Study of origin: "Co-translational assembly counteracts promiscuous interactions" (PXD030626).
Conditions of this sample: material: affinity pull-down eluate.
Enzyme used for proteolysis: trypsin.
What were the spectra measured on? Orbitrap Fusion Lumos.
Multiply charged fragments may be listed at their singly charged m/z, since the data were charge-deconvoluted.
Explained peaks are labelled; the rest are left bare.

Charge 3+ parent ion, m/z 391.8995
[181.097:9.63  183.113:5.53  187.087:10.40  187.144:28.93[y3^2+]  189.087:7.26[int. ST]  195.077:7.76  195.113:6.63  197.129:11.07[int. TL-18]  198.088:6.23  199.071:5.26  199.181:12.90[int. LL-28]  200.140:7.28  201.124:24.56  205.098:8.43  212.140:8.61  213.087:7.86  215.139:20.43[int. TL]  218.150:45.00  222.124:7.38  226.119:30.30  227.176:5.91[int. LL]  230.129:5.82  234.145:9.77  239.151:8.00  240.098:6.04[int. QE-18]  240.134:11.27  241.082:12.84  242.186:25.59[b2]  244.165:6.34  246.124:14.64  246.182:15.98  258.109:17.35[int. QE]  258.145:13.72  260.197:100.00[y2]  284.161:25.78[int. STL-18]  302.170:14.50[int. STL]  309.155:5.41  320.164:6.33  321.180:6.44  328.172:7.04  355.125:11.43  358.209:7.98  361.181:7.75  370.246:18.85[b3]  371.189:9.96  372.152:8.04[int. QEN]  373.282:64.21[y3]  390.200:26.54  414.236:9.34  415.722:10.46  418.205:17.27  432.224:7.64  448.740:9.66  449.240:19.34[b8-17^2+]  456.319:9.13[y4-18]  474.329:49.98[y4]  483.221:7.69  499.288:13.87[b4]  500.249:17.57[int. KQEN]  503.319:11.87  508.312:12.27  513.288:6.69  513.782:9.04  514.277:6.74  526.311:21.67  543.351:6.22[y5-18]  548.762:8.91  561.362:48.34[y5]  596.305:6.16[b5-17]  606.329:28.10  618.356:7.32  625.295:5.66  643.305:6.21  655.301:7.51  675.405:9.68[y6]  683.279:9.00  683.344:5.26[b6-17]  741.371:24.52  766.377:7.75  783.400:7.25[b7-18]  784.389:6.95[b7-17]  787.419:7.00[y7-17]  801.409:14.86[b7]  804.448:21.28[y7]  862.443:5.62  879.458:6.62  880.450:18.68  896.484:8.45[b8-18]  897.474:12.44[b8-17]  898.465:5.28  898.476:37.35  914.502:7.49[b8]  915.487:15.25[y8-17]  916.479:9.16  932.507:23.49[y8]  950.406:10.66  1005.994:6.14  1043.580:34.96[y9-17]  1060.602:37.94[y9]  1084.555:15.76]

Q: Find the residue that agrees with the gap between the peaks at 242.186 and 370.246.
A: Delta = 128.060; match: glutamine (Q) (residue mass 128.059).

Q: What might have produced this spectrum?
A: LKQENSTLLK (near certain)

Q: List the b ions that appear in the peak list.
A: b2, b3, b4, b7 and b8.

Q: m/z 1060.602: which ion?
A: The ion y9 gives the peak at m/z 1060.602; it corresponds to the last 9 residues (KQENSTLLK), charge 1+.

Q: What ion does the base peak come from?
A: m/z: 260.197 | Ion: y2 | Description: the last 2 residues (LK), charge 1+